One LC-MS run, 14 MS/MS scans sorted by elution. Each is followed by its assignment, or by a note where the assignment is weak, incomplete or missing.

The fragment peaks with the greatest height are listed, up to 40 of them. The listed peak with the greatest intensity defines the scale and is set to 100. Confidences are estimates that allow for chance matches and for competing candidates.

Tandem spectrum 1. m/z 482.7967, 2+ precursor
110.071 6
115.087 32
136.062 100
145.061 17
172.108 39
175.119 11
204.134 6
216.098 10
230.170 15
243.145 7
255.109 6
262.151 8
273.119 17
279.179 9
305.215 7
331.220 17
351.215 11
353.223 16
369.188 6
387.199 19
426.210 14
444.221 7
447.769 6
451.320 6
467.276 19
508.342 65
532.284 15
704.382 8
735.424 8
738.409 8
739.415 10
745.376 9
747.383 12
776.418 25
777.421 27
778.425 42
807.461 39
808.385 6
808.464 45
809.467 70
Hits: no confident match

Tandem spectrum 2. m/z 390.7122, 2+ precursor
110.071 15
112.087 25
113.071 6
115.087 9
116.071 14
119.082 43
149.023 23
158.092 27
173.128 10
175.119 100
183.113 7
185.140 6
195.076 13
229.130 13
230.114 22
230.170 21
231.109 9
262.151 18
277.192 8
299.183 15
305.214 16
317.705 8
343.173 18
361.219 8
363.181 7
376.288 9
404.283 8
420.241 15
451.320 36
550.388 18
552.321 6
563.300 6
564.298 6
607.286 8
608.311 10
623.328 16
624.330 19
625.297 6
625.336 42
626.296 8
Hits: no confident match

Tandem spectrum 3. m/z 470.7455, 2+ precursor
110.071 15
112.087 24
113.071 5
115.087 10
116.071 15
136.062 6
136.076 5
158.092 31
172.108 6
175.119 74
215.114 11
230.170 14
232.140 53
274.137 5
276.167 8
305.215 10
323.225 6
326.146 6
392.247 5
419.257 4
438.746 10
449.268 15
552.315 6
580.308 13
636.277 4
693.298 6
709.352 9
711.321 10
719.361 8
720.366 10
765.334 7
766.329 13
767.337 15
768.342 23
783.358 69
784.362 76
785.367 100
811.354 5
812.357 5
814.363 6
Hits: unknown

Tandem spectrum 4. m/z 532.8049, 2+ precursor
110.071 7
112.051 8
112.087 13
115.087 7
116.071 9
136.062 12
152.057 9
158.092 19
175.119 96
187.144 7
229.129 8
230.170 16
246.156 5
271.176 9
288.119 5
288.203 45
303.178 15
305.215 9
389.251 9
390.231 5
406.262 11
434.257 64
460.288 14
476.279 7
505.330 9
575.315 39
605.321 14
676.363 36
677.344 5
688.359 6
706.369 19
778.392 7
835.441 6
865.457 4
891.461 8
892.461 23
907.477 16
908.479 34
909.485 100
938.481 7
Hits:
* (+304.21)-GNETIAR (confidence 0.75)
* (+304.21)-GNETALR (confidence 0.05)
Fragment matches for the first candidate:
y1 175.119
y1-NH3 158.092
b4 706.369
b3 605.321
y4 460.288
R-NH3 immonium 112.087
whole tag 305.215
y2-NH3 229.129
b2 476.279
b4-H2O 688.359
y2 246.156

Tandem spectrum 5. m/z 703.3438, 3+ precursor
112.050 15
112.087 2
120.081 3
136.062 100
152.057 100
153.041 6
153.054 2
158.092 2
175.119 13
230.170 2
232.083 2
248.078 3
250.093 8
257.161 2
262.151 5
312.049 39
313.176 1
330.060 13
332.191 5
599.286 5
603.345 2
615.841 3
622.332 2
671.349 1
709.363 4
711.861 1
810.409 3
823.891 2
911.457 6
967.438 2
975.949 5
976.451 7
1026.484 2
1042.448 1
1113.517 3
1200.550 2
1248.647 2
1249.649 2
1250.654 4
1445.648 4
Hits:
* (+304.21)-RSDGSTSSDTTSNSFVR (confidence 0.90)
Modifications: a TMTpro tag on the N-terminus
Elemental formula: C78[13C]7H139N25[15N]2O35
Calculated monoisotopic mass: 2107.0102 Da
Matched intensity: 15%
Backbone bonds with an ion: 9 of 16
From protein: Voltage-dependent L-type calcium channel subunit beta-1 (CACNB1, Q02641)
Fragment matches:
y1 175.119
y8 911.457
b3(2+) 332.191
b9(2+) 599.286
y14 1445.648
y6 709.363
F immonium 120.081
y7 810.409
y10 1113.517
y9 1026.484
R-NH3 immonium 112.087
y1-NH3 158.092
y5 622.332
y2-NH3 257.161
y11 1200.550

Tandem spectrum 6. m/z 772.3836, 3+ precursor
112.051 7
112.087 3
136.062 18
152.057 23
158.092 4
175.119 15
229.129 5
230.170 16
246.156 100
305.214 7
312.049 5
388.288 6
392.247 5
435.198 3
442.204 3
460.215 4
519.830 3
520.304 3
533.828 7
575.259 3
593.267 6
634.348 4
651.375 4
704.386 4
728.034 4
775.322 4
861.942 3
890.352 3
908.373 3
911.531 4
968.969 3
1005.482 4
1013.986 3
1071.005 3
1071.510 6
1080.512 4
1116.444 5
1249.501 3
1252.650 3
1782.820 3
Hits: unknown

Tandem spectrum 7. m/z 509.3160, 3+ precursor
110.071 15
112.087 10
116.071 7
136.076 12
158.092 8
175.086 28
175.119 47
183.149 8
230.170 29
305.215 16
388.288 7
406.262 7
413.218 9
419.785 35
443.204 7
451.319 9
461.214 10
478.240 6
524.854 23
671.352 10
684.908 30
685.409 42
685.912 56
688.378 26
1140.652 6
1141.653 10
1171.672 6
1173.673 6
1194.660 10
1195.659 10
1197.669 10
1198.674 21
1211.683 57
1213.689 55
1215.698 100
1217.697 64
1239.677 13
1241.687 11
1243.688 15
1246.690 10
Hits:
* (+304.21)-TK(+304.21)REDIR (confidence 0.25)
Fragment matches:
y1 175.119
b2(2+) 419.785
y5 688.378
whole tag 305.215
y5-NH3 671.352
R-NH3 immonium 112.087
y1-NH3 158.092
b1 406.262

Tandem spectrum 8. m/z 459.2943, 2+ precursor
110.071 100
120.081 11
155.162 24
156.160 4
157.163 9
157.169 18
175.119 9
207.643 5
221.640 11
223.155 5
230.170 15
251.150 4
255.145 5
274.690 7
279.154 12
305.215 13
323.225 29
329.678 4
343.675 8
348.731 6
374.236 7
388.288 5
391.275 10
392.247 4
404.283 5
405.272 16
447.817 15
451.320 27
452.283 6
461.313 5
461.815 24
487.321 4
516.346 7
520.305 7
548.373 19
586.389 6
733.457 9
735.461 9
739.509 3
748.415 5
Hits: no reliable match

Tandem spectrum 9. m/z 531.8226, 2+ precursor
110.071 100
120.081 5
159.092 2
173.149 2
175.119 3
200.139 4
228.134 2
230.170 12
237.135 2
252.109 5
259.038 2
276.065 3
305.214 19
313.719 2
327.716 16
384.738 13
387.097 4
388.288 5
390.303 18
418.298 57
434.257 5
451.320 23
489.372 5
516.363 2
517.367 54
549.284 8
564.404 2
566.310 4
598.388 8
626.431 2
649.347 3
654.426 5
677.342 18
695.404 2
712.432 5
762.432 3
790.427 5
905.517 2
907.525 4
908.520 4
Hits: no reliable match

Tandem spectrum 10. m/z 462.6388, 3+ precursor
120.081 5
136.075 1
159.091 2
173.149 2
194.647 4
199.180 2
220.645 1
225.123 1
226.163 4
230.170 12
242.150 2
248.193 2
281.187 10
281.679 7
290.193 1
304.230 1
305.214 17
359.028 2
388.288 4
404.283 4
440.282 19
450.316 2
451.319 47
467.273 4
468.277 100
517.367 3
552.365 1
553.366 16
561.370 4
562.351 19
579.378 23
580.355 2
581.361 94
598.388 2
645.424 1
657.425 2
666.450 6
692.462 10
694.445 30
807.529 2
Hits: unidentified

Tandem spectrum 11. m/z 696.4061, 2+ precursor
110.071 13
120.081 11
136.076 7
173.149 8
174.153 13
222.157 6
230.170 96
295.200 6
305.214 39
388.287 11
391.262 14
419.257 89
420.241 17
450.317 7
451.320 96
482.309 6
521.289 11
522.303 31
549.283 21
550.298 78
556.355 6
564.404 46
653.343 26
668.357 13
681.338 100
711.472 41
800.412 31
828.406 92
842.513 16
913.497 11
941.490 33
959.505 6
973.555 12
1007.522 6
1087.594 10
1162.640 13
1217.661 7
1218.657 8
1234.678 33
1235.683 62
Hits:
* (+304.21)-SSDSFLK(+304.21) (confidence 0.25)
Fragment matches:
b4 681.338
y1 451.320
b5 828.406
y2 564.404
y3 711.472
whole tag 305.214
b6 941.490
a5 800.412
a4 653.343
a6 913.497
F immonium 120.081

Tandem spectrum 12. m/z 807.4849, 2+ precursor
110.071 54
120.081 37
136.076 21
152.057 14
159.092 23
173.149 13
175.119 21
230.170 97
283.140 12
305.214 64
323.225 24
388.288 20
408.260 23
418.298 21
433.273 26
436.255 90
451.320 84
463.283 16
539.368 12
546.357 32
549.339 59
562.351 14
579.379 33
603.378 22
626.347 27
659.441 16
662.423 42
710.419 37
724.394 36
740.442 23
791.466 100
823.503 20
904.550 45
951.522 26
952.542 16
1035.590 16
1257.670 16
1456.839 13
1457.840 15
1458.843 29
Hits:
* (+304.21)-MILEIMQK(+304.21) (confidence 0.99)
Modifications: a TMTpro tag on the N-terminus and a TMTpro tag on K8
Elemental formula: C60[13C]14H130N12[15N]4O18S2
Calculated monoisotopic mass: 1612.9542 Da
Matched intensity: 49%
Backbone bonds with an ion: 7 of 7
From protein: Insulin-like growth factor 2 mRNA-binding protein 2 (IGF2BP2, Q9Y6M1)
Fragment matches:
b4 791.466
b1 436.255
y1 451.320
whole tag 305.214
b2 549.339
b5 904.550
b3 662.423
y3 710.419
y2 579.379
a1 408.260
y4 823.503
y5 952.542
b6 1035.590
y2-NH3 562.351

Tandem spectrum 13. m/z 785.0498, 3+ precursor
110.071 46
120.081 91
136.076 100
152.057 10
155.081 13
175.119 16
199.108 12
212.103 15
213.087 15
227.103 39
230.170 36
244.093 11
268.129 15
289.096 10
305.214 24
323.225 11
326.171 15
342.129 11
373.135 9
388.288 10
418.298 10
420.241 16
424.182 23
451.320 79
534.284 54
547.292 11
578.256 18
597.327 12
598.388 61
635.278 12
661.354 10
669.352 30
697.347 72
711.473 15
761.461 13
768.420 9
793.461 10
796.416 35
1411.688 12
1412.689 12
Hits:
* (+42.01)-AGPGPGPGDPDEQYDFLFK(+304.21) (confidence 0.60)
Fragment matches:
Y immonium 136.076
F immonium 120.081
y1 451.320
y2 598.388
whole tag 305.214
int PGPGD 424.182
y3 711.473
int GPG 212.103
b3 268.129
int PDE 342.129
int DEQ 373.135

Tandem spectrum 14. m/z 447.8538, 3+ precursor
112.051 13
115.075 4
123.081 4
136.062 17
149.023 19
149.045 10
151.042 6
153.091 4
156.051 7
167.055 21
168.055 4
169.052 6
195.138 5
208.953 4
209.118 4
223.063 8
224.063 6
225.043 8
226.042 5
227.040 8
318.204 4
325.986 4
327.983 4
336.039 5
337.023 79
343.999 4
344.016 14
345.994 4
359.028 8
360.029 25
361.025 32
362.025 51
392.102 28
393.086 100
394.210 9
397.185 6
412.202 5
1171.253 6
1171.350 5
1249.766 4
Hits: no reliable match

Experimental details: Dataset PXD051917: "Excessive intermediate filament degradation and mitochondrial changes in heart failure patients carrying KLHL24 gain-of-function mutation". Origin (species): Homo sapiens. Protein cleavage by trypsin. Instrument and fragmentation method: Orbitrap Exploris 480, HCD.